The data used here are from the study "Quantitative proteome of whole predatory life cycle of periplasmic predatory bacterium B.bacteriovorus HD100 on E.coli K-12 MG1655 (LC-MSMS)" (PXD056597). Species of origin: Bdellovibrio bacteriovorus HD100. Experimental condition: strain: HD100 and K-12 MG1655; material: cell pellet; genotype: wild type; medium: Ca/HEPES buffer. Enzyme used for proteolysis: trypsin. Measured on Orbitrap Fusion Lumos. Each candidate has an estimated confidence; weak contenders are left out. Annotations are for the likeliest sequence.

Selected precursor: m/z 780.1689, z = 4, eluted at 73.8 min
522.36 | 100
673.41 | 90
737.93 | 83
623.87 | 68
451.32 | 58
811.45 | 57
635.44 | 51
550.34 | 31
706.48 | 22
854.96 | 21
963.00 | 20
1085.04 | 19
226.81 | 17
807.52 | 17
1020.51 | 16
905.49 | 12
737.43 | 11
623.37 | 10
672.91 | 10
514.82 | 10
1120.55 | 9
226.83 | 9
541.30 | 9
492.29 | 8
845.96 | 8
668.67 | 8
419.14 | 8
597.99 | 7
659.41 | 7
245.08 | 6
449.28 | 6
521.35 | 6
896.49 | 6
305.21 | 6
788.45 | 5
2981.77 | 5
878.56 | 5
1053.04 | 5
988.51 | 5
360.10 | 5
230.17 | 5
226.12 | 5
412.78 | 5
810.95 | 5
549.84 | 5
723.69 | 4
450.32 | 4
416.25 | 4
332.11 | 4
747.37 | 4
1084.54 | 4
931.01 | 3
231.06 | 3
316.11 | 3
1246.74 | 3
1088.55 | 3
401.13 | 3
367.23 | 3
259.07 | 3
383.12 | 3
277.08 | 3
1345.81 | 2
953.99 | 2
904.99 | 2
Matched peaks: y1 451.32 | y2 522.36 | y3 635.44 | y4 706.48 | y5 807.52 | y6 878.56 | b2^2 412.78 | b4^2 514.82 | b5^2 550.34 | b6 1246.74 | b6^2 623.87 | b7 1345.81 | b7^2 673.41 | b8^2 737.93 | b9^2 811.45 | b10^2 854.96 | b11^2 905.49 | b12^2 963.00 | b13^2 1020.51 | b14^2 1085.04 | b15^2 1120.55 | b10-18^2 845.96 | b11-18^2 896.49 | b12-18^2 953.99 | int DD 231.06 | int DE 245.08 | int EM[+15.9949]-18 259.07 | int EM[+15.9949] 277.08 | int DEA 316.11 | int TDD 332.11 | int DDE 360.10 | int STDD 419.14 | whole tag 305.21
Peptide: [+304.2071]-SK[+304.2071]GFAFVEM[+15.9949]STDDEAATAIAK[+304.2071], very high
Modified residues: a TMTpro tag on the N-terminus, a TMTpro tag on K2, oxidation on M9 and a TMTpro tag on K21; Formula: C119[13C]21H224N26[15N]6O44S; Mass error: -1.8 ppm; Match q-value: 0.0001; Neutral mass: 3116.646 Da